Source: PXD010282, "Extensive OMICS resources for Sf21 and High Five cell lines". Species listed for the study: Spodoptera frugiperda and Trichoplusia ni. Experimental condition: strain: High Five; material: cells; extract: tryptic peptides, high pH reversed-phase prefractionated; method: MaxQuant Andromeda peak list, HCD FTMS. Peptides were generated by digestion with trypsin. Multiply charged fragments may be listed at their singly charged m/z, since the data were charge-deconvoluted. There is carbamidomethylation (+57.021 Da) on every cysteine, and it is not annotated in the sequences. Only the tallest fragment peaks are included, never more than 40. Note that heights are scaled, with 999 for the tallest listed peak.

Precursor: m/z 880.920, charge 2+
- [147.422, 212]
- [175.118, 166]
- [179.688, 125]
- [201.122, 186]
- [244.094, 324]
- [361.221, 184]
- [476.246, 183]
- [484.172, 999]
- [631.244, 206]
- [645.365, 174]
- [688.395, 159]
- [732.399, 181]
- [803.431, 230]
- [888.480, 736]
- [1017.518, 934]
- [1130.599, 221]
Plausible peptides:
- [-17.0265]-QEAGDFLEAELVDVSR: 0.99
Monoisotopic mass: 1759.8265 Da | Protein match: Protein TAPT1 homolog isoform X1 (LOC113498294, A0A7E5W0D0) | Residues: 539-554 | Organism: Trichoplusia ni | Observed mass: 1759.825 Da
Fragment ions: y1 = 175.118, internal AGD = 244.094, y3 = 361.221, y4 = 476.246, b5 = 484.172, b6 = 631.244, y6 = 688.395, y8 = 888.480, y9 = 1017.518, y10 = 1130.599